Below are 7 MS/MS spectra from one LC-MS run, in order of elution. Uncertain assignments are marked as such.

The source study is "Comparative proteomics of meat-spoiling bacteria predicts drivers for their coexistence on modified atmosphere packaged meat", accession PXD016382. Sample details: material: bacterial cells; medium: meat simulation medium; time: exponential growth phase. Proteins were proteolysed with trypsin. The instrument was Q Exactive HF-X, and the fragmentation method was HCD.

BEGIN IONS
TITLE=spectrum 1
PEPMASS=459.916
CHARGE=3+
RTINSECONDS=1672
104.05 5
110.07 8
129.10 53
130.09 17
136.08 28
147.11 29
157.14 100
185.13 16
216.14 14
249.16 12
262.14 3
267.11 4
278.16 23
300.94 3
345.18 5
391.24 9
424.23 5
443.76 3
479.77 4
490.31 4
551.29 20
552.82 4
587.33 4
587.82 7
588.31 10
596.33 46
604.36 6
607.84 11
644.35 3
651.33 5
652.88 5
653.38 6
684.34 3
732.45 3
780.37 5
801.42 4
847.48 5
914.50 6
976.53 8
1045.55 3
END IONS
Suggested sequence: YLNNRPISSADK
P(correct): 0.90
Close rivals: none found
Calculated mass: 1376.7048 Da | Share of listed intensity explained: 35%
Peak labels:
  129.10 y1-H2O
  147.11 y1
  136.08 imm Y
  551.29 y10²⁺
  130.09 y1-NH3
  249.16 a2
  607.84 y11²⁺
  1045.55 b9
  262.14 y2
Further peaks fit a co-eluting peptide: AISKEDKNVIMK (3+, m/z 459.27): b2 185.13, y2 278.16, y3 391.24, y4 490.31, y5 604.36, y6 732.45, y7 847.48, y8 976.53

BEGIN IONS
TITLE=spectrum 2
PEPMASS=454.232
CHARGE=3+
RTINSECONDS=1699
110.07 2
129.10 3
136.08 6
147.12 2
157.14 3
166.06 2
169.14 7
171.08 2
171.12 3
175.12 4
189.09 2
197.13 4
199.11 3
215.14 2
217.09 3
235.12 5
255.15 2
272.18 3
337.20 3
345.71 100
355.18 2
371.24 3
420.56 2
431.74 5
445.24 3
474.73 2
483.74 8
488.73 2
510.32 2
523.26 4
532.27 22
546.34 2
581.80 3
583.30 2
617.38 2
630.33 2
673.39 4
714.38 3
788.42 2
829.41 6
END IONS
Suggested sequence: LEM[+15.9949]HATM[+15.9949]LTGPK
P(correct): 0.50
Close rivals: LEM[+15.9949]HATM[+15.9949]ITGPK 0.10
The sequence fits with Ile and with Leu.
Peak labels (best match):
  110.07 imm H
  147.12 y1
  215.14 a2

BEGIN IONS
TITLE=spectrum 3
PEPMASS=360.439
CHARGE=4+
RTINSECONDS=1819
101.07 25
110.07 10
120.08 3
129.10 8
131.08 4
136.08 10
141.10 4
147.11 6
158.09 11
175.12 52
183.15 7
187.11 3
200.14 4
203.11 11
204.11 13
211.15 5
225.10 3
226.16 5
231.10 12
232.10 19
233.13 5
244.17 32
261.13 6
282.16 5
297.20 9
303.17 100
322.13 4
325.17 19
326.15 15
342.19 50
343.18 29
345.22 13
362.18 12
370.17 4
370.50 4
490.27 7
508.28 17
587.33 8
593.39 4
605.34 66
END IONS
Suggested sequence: SHDANYSAPLHVK
P(correct): 0.90
Close rivals: none found
Calculated mass: 1437.7001 Da | Share of listed intensity explained: 7%
Peak labels:
  110.07 imm H
  136.08 imm Y
  297.20 y5²⁺
  147.11 y1
  593.39 y5
  225.10 b2

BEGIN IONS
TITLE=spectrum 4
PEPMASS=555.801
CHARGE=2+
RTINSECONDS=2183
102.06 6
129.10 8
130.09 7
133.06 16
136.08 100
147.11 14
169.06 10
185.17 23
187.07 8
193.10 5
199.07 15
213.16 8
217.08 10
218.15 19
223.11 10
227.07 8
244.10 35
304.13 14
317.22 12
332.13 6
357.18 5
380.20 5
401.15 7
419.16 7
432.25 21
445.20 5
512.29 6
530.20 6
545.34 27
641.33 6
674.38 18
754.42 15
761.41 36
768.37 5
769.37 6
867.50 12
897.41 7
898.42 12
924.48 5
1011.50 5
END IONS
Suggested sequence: DQIIEHLDK
P(correct): 0.99
Close rivals: none found
Calculated mass: 1109.5717 Da | Share of listed intensity explained: 22%
Peak labels:
  244.10 b2
  754.42 y6
  147.11 y1
  867.50 y7
  227.07 b2-NH3
  129.10 y1-H2O
  130.09 y1-NH3
  641.33 y5
  512.29 y4
  102.06 imm E
  357.18 b3

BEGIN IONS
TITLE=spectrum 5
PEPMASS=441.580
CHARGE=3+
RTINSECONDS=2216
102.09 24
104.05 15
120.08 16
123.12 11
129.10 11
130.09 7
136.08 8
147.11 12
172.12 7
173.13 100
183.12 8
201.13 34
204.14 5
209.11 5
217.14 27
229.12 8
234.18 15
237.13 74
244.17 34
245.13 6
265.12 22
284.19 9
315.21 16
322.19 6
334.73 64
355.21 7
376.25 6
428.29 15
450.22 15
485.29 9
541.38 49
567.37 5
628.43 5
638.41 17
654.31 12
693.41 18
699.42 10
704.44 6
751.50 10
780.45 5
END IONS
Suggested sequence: SLLDNSPQIAHK
P(correct): 0.90
Close rivals: none found
Calculated mass: 1321.6990 Da | Share of listed intensity explained: 28%
Peak labels:
  173.13 a2
  201.13 b2
  693.41 y6
  147.11 y1
  129.10 y1-H2O
  183.12 b2-H2O
  130.09 y1-NH3
  355.21 y3
  322.19 internal-IAH
  780.45 y7

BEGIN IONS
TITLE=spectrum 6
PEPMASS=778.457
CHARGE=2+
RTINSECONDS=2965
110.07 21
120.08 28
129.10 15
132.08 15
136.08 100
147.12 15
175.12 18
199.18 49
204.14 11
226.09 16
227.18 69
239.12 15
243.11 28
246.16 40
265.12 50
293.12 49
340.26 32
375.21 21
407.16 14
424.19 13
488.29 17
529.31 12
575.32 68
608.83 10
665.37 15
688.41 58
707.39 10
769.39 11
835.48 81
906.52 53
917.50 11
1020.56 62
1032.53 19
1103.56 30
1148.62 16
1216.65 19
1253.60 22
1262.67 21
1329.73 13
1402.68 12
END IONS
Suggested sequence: IIIIADSAHSFGAIK
P(correct): 0.90
Close rivals: none found
Calculated mass: 1554.8770 Da | Share of listed intensity explained: 29%
Peak labels:
  227.18 b2
  199.18 a2
  340.26 b3
  1103.56 y11
  120.08 imm F
  110.07 imm H
  1216.65 y12
  1032.53 y10
  665.37 y13²⁺
  147.12 y1
  129.10 y1-H2O
  1329.73 y13
  917.50 y9
  608.83 y12²⁺

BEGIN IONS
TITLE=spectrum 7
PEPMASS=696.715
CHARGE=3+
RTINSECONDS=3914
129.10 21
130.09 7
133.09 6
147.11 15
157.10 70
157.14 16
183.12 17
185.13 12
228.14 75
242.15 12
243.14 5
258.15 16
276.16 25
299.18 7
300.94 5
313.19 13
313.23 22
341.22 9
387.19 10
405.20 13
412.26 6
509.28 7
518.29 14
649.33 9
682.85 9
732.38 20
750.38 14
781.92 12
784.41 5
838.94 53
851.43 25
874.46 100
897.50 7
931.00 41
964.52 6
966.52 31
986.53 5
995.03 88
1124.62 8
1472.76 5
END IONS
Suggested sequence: VGALANVVRDEITTMLEEK
P(correct): 0.99
Close rivals: none found
Calculated mass: 2087.0933 Da | Share of listed intensity explained: 95%
Peak labels:
  874.46 y15²⁺
  995.03 y18²⁺
  228.14 b3
  157.10 b2
  838.94 y14²⁺
  931.00 y16²⁺
  966.52 y17²⁺
  276.16 y2
  851.43 y7
  313.23 a4
  129.10 a2
  732.38 y12²⁺
  258.15 y2-H2O
  157.14 internal-AL-CO
  147.11 y1
  750.38 y6
  518.29 y4
  313.19 internal-NVV
  405.20 y3
  781.92 y13²⁺
  242.15 internal-GAL
  185.13 internal-AL
  387.19 y3-H2O
  341.22 b4
  649.33 y5
  682.85 y11²⁺
  1124.62 b11
  130.09 y1-NH3
  299.18 internal-LAN
  509.28 b6-NH3
  964.52 y8
  412.26 b5
  243.14 internal-EI
  986.53 y18-NH3²⁺